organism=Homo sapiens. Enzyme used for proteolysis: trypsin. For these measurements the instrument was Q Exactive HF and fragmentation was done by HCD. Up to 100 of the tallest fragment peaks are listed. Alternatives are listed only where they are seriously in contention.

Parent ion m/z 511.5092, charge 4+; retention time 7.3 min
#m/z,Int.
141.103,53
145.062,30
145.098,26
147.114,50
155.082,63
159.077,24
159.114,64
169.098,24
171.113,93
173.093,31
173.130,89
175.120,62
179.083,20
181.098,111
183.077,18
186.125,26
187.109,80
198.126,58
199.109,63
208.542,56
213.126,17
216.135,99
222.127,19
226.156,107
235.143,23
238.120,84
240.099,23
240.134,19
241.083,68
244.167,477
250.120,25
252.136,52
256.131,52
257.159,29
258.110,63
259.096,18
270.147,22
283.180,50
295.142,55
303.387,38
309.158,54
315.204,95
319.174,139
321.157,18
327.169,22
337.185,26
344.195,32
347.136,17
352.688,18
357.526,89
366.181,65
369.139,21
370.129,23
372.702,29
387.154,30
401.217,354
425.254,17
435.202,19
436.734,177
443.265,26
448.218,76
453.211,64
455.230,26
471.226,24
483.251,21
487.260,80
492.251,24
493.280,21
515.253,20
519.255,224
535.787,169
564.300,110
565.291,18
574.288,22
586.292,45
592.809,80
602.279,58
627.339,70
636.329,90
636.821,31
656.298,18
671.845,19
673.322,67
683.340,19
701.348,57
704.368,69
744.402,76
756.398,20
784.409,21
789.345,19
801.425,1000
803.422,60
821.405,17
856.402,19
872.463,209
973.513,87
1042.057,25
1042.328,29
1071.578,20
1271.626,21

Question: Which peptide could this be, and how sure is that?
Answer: VSKQEEASGGPTAPK[Carbamidomethyl]AESGR
Confidence: fairly high

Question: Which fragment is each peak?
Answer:
ion	m/z
y7	801.425
y7++	401.217
y5	519.255
y8	872.463
y8++	436.734
y10++	535.787
y3	319.174
internal PT-H2O	181.098
y11++	564.300
internal SK	216.135
b3	315.204
internal PT-CO	171.113
y13++	636.329
y10+++	357.526
y9	973.513
internal GPT-H2O	238.120
y9++	487.260
b2	187.109
y12++	592.809
y4	448.218
y6	704.368
internal EE-H2O	241.083
a2	159.114
internal PT	199.109
internal GP	155.082
internal QE	258.110
y1	175.120
internal SK-H2O	198.126
b6	701.348
internal GPT	256.131
internal PTA-H2O	252.136
internal PK[Carbamidomethyl]	283.180
b12++	586.292
internal SKQ	344.195
internal TA	173.093
internal SG	145.062
internal QEE	387.154
internal TA-CO	145.098
b4	443.265
b2-H2O	169.098
internal AS	159.077
internal QE-H2O	240.099
internal PTA	270.147
internal GPTA	327.169
internal KQEE	515.253
b6-H2O	683.340
y17-NH3++	856.402
y14++	671.845
internal EE	259.096
y6++	352.688
b4-H2O	425.254

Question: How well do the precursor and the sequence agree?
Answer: A theoretical m/z of 511.5080 puts the error at +2.4 ppm.

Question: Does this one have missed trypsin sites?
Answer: 1, on the C-terminal side of K3.

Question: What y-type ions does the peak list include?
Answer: y1, y3, y4, y5, y6, y7, y8, y9, y10, y11, y12, y13 and y14.

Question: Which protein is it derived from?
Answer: Vasodilator-stimulated phosphoprotein (VASP, P50552), residues 238 to 257.